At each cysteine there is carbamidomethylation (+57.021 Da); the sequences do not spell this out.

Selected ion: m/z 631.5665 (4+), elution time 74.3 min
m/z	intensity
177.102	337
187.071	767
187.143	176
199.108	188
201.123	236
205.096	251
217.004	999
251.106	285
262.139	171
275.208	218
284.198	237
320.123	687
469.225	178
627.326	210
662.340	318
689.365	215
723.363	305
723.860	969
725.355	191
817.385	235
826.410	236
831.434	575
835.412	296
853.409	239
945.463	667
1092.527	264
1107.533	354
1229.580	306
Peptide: IGIIDNNNPETIHFYASSFKDK
Est. probability: 90%
Modifications: none; Chemical formula: C114H171N29O36; Monoisotopic mass: 2522.2442 Da; Explained intensity: 26%; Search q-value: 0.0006; Order taken from the database: I1-I3, I4-N8, P9-I12, Y15-K20, D21-K22
Fragment matches:
262.139 y2
284.198 b3
723.363 b7-NH3
725.355 int(PETIHF)
826.410 y14-H2O++
835.412 y14++
945.463 y8
1092.527 y9
1229.580 y10

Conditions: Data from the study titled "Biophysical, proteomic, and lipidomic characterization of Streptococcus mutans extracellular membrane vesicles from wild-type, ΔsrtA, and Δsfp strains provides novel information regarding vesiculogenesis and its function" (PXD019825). Species: Streptococcus mutans serotype C. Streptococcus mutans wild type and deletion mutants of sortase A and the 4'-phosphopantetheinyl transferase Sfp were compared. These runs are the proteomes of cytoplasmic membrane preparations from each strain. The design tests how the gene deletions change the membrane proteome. The sample: material: cytoplasmic membrane; medium: Terleckyj defined medium; genotype: sfp deletion. Proteolytic enzyme: trypsin. The mass spectrometer used for acquisition was Q Exactive HF.